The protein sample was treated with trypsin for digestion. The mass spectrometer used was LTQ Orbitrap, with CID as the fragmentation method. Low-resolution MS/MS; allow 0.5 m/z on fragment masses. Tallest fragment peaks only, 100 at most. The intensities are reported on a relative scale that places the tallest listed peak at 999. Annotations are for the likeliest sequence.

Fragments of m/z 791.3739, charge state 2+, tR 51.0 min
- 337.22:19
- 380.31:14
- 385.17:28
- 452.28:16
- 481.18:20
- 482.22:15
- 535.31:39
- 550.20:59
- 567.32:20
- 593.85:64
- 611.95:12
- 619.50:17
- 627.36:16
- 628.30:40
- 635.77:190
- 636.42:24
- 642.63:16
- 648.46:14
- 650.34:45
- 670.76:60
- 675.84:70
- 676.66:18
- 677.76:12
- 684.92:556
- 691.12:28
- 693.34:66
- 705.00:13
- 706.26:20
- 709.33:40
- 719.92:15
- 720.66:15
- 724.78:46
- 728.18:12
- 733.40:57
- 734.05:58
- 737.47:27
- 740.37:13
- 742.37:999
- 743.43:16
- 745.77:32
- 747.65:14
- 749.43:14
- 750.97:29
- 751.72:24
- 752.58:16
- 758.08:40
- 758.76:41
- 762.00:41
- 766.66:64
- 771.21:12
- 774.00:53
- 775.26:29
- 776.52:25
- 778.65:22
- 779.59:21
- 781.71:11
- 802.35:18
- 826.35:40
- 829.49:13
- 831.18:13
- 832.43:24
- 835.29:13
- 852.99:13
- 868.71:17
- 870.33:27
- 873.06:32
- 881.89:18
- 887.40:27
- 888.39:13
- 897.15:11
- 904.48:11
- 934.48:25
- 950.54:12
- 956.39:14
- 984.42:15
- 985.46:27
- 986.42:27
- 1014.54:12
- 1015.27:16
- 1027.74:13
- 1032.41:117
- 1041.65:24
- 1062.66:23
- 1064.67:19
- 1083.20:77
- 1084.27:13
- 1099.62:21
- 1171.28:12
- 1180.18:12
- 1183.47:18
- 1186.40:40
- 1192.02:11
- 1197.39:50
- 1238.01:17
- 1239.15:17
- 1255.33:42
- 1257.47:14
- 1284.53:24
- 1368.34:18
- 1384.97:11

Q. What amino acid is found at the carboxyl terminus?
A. That is proline (P).

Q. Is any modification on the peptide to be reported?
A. Yes, namely phosphorylation on S8 and phosphorylation on S12.

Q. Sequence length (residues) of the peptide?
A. 14 amino acid residues.

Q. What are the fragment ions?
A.
385.17  b4+
481.18  b5-H2O+
628.30  b12-H3PO4++
650.34  y12-H3PO4++
684.92  b13-H3PO4++
709.33  b7+
742.37  precursor-H3PO4++
775.26  y7-H3PO4+
934.48  b9-H3PO4+
985.46  y9-H3PO4+
986.42  y8+
1032.41  b9+
1197.39  y10+
1284.53  y11+

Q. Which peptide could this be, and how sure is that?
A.
1) ALLSNPIS(+79.97)RPGS(+79.97)LP (prob. 0.99)

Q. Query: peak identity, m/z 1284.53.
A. Ion y11+ is the peak at m/z 1284.53: the last 11 residues (SNPISRPGSLP), charge 1+.

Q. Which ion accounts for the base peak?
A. m/z 742.37: precursor-H3PO4++, the whole peptide after loss of phosphoric acid.

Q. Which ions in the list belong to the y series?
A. y8, y10 and y11.